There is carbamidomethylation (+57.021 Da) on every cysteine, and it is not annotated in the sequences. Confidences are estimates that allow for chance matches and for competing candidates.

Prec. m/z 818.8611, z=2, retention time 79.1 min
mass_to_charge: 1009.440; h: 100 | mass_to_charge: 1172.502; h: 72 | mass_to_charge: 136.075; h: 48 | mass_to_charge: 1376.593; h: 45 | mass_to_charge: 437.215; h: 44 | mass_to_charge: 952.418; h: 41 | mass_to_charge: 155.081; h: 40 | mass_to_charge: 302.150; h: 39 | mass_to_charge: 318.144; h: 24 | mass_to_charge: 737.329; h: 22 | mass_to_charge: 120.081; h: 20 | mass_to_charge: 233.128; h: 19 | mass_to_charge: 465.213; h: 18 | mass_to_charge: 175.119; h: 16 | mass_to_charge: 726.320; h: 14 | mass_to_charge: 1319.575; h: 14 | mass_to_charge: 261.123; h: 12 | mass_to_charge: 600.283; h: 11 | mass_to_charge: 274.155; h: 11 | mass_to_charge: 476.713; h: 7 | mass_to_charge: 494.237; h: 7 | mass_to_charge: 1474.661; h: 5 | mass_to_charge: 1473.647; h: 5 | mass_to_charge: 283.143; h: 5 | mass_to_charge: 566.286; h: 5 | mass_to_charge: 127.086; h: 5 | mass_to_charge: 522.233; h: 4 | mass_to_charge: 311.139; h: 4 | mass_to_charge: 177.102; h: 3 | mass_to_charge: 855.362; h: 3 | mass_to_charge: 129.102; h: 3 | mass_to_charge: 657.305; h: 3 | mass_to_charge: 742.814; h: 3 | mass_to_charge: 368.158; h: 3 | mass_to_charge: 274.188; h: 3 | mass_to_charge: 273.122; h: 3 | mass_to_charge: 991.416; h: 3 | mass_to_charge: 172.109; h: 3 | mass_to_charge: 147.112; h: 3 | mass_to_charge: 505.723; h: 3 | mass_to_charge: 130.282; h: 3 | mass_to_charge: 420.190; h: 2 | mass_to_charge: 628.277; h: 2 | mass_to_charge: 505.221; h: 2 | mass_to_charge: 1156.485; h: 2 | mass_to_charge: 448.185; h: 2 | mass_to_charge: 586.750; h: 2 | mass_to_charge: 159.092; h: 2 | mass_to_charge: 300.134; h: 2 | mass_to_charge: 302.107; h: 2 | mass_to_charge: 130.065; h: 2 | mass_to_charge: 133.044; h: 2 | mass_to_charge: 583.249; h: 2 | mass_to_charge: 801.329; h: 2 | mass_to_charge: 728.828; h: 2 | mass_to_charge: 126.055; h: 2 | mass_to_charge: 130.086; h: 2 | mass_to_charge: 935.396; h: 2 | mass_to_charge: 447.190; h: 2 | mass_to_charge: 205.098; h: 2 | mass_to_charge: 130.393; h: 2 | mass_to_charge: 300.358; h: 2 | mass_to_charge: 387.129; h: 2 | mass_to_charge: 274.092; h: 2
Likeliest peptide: YPGFYGPECEYVR, probability 0.99
Modified residues: only the fixed ones
Formula: C76H101N17O22S
Error: +3.0 ppm
Intensity explained: 91%
Bond coverage: 11 of 12
Source protein: P-selectin (SELP, P16109)
Position in protein: 186-198
Taxon: Homo sapiens
Cleavage: one end was not made by the enzyme
Residues whose order the peaks leave open: E10-Y11
Matched peaks:
mass_to_charge: 1009.440; h: 100; label: y8+ | mass_to_charge: 1172.502; h: 72; label: y9+ | mass_to_charge: 136.075; h: 48; label: immonium Y | mass_to_charge: 1376.593; h: 45; label: y11+ | mass_to_charge: 437.215; h: 44; label: a4+ | mass_to_charge: 952.418; h: 41; label: y7+ | mass_to_charge: 155.081; h: 40; label: internal-PG | mass_to_charge: 302.150; h: 39; label: internal-PGF | mass_to_charge: 318.144; h: 24; label: b3+ | mass_to_charge: 737.329; h: 22; label: y12++ | mass_to_charge: 120.081; h: 20; label: immonium F | mass_to_charge: 233.128; h: 19; label: a2+ | mass_to_charge: 465.213; h: 18; label: b4+ | mass_to_charge: 175.119; h: 16; label: y1+ | mass_to_charge: 726.320; h: 14; label: y5+ | mass_to_charge: 1319.575; h: 14; label: y10+ | mass_to_charge: 261.123; h: 12; label: b2+ | mass_to_charge: 600.283; h: 11; label: a5+ | mass_to_charge: 274.155; h: 11; label: none | mass_to_charge: 476.713; h: 7; label: y7++ | mass_to_charge: 494.237; h: 7; label: none | mass_to_charge: 1474.661; h: 5; label: y12+ isotope | mass_to_charge: 1473.647; h: 5; label: y12+ | mass_to_charge: 283.143; h: 5; label: internal-FY-CO | mass_to_charge: 566.286; h: 5; label: y4+ | mass_to_charge: 127.086; h: 5; label: internal-PG-CO | mass_to_charge: 522.233; h: 4; label: internal-PGFYG | mass_to_charge: 311.139; h: 4; label: internal-FY | mass_to_charge: 177.102; h: 3; label: internal-GF-CO | mass_to_charge: 855.362; h: 3; label: y6+ | mass_to_charge: 129.102; h: 3; label: none | mass_to_charge: 657.305; h: 3; label: none | mass_to_charge: 742.814; h: 3; label: none | mass_to_charge: 368.158; h: 3; label: internal-GFY | mass_to_charge: 274.188; h: 3; label: y2+ | mass_to_charge: 273.122; h: 3; label: none | mass_to_charge: 991.416; h: 3; label: none | mass_to_charge: 172.109; h: 3; label: none | mass_to_charge: 147.112; h: 3; label: none | mass_to_charge: 505.723; h: 3; label: y8++ isotope | mass_to_charge: 130.282; h: 3; label: none | mass_to_charge: 420.190; h: 2; label: none | mass_to_charge: 628.277; h: 2; label: b5+ | mass_to_charge: 505.221; h: 2; label: y8++ | mass_to_charge: 1156.485; h: 2; label: none | mass_to_charge: 448.185; h: 2; label: none | mass_to_charge: 586.750; h: 2; label: y9++ | mass_to_charge: 159.092; h: 2; label: none | mass_to_charge: 300.134; h: 2; label: b3-H2O+ | mass_to_charge: 302.107; h: 2; label: none | mass_to_charge: 130.065; h: 2; label: none | mass_to_charge: 133.044; h: 2; label: immonium C(cam) | mass_to_charge: 583.249; h: 2; label: none | mass_to_charge: 801.329; h: 2; label: none | mass_to_charge: 728.828; h: 2; label: none | mass_to_charge: 126.055; h: 2; label: none | mass_to_charge: 130.086; h: 2; label: none | mass_to_charge: 935.396; h: 2; label: y7-NH3+ | mass_to_charge: 447.190; h: 2; label: internal-YGPE | mass_to_charge: 205.098; h: 2; label: internal-GF | mass_to_charge: 130.393; h: 2; label: none | mass_to_charge: 300.358; h: 2; label: none | mass_to_charge: 387.129; h: 2; label: none | mass_to_charge: 274.092; h: 2; label: none

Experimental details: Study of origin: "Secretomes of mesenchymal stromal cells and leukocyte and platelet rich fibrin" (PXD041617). The sample under study is from Homo sapiens. Sample conditions: material: L-PRF conditioned medium; extract: conditioned medium, 3 kDa ultrafiltration. Proteolysis: trypsin. Precursors were fragmented using HCD; instrument: LTQ Orbitrap Elite.